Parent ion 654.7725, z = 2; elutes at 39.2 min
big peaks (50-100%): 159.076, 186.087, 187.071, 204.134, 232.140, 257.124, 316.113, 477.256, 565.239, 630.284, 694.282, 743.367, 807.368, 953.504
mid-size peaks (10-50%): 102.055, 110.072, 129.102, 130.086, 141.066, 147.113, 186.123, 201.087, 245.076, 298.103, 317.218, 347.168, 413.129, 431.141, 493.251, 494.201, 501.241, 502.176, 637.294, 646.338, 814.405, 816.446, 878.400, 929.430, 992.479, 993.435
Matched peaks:
* 232.140 = y2 +GR
* 347.168 = y3 +D
* 494.201 = y4 +M[+15.9949]
* 565.239 = y5 +A
* 694.282 = y6 +E
* 807.368 = y7 +L
* 878.400 = y8 +A
* 993.435 = y9 +D
* 187.071 = b2 +DA
* 316.113 = b3 +E
* 431.141 = b4 +D
* 502.176 = b5 +A
* 501.241 = y5-CH4SO
* 630.284 = y6-CH4SO
* 743.367 = y7-CH4SO
* 814.405 = y8-CH4SO
* 929.430 = y9-CH4SO
* 298.103 = b3-H2O
* 413.129 = b4-H2O
* 159.076 = a2
* 201.087 = internal AE
* 245.076 = internal ED
* 102.055 = imm E
First choice: DAEDALEAM[+15.9949]DGR
Certainty: 99%
PTMs: oxidation on M9 | Formula: C50H81N15O24S | Precursor error: +0.4 ppm | Explained intensity: 61% | Cleavages seen: 9 of 11 | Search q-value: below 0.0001 | Observed mass: 1307.530 Da | Order not shown by the fragments: D1-A2, G11-R12

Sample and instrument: The sample was prepared from Drosophila melanogaster. The digesting enzyme was trypsin. Measured on Q Exactive (HCD).